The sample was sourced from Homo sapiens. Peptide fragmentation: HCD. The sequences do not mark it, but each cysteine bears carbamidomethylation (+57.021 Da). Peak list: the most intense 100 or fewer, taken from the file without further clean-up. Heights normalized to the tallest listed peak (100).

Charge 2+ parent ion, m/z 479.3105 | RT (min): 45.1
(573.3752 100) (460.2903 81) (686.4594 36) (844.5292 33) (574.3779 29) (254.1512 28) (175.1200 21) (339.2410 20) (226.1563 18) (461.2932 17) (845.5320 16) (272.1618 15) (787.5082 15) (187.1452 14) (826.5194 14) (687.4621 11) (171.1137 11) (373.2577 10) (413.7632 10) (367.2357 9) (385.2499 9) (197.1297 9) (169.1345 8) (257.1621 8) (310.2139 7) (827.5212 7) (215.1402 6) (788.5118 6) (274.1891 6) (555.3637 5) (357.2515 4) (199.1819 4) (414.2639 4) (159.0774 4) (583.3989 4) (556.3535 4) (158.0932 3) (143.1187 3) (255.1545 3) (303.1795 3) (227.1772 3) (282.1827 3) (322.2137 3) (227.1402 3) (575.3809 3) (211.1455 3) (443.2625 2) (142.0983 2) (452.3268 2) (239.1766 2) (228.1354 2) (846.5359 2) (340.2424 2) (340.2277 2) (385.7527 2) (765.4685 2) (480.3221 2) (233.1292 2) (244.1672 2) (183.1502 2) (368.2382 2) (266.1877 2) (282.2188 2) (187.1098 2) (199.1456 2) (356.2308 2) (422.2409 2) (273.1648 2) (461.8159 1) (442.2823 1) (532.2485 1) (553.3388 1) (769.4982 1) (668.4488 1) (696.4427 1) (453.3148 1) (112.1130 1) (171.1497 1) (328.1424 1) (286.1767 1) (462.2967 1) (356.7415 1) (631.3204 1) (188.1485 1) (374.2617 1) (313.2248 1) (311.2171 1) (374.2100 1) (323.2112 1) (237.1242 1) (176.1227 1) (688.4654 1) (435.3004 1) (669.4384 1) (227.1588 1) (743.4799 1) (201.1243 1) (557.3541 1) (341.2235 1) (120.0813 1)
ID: IGTLLSVVR
Match confidence: very high
Molecular formula: C43H80N12O12; Precursor error: +4.8 ppm; Intensity explained: 83%; Cleavages seen: 8 of 8; Order not shown by the fragments: none
Ion assignments: 175.12 y1, 274.19 y2, 373.26 y3, 460.29 y4, 573.38 y5, 686.46 y6, 787.51 y7, 844.53 y8, 171.11 b2, 272.16 b3, 385.25 b4, 158.09 y1-NH3, 257.16 y2-NH3, 356.23 y3-NH3, 442.28 y4-H2O, 443.26 y4-NH3, 555.36 y5-H2O, 556.35 y5-NH3, 668.45 y6-H2O, 669.44 y6-NH3, 769.50 y7-H2O, 826.52 y8-H2O, 413.76 y8-H2O++, 254.15 b3-H2O, 367.24 b4-H2O, 143.12 a2, 244.17 a3, 357.25 a4, 159.08 internal GT, 171.15 internal VV-CO, 187.11 internal SV, 187.15 internal TL-CO, 197.13 internal TL-H2O, 199.15 internal VV, 199.18 internal LL-CO, 201.12 internal LS, 215.14 internal TL, 227.18 internal LL, 286.18 internal SVV, 176.12 y1 isotope, 188.15 internal TL-CO isotope, 255.15 b3-H2O isotope, 273.16 b3 isotope, 368.24 b4-H2O isotope, 374.26 y3 isotope, 414.26 y8-H2O++ isotope, 461.29 y4 isotope, 462.30 y4 2nd isotope, 557.35 y5-NH3 isotope, 574.38 y5 isotope, 575.38 y5 2nd isotope, 687.46 y6 isotope, 688.47 y6 2nd isotope, 788.51 y7 isotope, 827.52 y8-H2O isotope, 845.53 y8 isotope, 846.54 y8 2nd isotope